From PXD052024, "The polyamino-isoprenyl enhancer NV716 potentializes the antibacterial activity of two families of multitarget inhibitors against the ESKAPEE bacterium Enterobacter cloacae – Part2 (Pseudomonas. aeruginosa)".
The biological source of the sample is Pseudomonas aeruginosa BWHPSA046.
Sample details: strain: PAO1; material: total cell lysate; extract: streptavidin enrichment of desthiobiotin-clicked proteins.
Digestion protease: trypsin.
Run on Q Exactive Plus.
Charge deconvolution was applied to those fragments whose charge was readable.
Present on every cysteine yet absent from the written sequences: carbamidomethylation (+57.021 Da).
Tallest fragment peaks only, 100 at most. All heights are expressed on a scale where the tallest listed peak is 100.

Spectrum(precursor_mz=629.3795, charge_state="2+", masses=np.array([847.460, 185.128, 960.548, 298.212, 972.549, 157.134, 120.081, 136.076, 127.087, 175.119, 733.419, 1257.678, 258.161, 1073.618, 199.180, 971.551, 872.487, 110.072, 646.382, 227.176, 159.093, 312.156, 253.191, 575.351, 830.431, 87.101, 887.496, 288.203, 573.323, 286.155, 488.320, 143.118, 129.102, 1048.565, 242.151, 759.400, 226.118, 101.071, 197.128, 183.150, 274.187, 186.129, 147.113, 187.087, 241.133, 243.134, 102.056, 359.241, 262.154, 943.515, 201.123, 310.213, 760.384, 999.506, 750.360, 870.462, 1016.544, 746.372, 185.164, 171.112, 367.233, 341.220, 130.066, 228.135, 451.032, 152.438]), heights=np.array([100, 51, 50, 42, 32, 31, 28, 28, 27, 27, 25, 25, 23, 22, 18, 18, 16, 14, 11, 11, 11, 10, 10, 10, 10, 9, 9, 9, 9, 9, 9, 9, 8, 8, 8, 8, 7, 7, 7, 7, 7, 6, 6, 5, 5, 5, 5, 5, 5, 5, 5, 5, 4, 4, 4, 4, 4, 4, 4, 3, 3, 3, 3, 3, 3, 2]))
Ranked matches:
#1 ALLLNSASSLLR [confident, 99%]
Formula: C55H100N16O17; Matched intensity: 48%; Bonds covered: 9 of 11; Neutral mass: 1256.744 Da
Peak identities: 175.12 y(1), 288.20 y(2), 488.32 y(4), 575.35 y(5), 646.38 y(6), 733.42 y(7), 847.46 y(8), 960.55 y(9), 185.13 b(2), 298.21 b(3), 830.43 y(8)-NH3, 943.52 y(9)-NH3, 157.13 a(2), 199.18 internal LL-CO, 201.12 internal SL, 227.18 internal LL, 228.14 internal LN, 341.22 internal LLN